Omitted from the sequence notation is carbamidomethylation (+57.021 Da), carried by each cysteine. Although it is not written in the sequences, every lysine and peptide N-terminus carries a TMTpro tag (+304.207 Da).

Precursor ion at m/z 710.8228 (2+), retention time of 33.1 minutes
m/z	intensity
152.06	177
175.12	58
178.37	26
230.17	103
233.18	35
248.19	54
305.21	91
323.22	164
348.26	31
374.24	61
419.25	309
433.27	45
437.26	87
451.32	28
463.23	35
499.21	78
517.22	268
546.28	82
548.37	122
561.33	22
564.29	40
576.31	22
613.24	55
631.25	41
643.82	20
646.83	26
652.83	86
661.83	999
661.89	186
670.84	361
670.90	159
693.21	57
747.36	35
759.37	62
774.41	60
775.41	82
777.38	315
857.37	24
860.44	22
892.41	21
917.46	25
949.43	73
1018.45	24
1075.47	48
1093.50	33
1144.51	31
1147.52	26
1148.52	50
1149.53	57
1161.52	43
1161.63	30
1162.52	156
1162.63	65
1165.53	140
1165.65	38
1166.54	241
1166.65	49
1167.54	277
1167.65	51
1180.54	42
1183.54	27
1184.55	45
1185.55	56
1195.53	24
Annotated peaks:
| m/z | ion |
|---|---|
| 661.83 | prec-98^2 |
| 777.38 | y9 |
| 305.21 | intact tag |
| 546.28 | b3-98 |
| 949.43 | y11 |
| 759.37 | y9-18 |
| 175.12 | y1 |
| 463.23 | y5 |
| 747.36 | b6-98 |
| 917.46 | b8-98 |
| 576.31 | y6 |
| 860.44 | b7-98 |
| 892.41 | y10 |
Candidate: S[Phospho]GDGGSLGSGSR
Probability: 99%
Formula: C46[13C]7H91N16[15N]2O25P | Theoretical neutral mass: 1419.6316 Da | Matched intensity: 30% | Bond coverage: 6 of 11 | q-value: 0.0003 | Source protein: Protein CDV3 (Cdv3, Q4VAA2) | Protein positions: 58-69 | Protein's organism: Mus musculus

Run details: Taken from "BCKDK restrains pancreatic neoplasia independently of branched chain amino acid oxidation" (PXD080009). Material from Mus musculus was analysed. Conditions of this sample: material: pancreas tissue; extract: phosphopeptide enrichment (Fe-NTA). Enzymatic digestion was performed using trypsin. Data were collected with HCD fragmentation on Orbitrap Fusion Lumos.